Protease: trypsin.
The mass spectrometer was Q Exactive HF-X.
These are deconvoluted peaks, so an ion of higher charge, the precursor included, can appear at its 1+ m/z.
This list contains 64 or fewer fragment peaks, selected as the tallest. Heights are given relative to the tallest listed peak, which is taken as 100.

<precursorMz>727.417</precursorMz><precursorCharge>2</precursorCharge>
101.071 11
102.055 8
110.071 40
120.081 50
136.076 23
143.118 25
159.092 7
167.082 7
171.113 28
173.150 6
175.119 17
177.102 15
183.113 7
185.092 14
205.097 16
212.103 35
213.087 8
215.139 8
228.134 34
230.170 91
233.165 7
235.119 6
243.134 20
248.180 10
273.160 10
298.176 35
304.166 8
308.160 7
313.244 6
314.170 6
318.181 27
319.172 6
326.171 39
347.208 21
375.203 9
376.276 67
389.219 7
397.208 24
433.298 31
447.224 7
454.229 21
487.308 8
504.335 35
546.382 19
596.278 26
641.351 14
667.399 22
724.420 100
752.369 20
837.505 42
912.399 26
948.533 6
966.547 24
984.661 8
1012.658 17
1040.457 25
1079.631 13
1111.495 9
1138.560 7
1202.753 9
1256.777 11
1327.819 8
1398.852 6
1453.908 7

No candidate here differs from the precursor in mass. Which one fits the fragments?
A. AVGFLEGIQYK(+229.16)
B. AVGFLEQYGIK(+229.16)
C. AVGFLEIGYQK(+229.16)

C

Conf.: 0.99
Fragment annotation:
mz,ion
376.276,y1
504.335,y2
667.399,y3
724.420,y4
837.505,y5
966.547,y6
1079.631,y7
171.113,b2
228.134,b3
375.203,b4
487.308,y2-NH3
948.533,y6-H2O
143.118,a2
347.208,a4
304.166,internal-VGF
318.181,internal-GFL
447.224,internal-GFLE
101.071,imm Q
102.055,imm E
120.081,imm F
136.076,imm Y
230.170,intact tag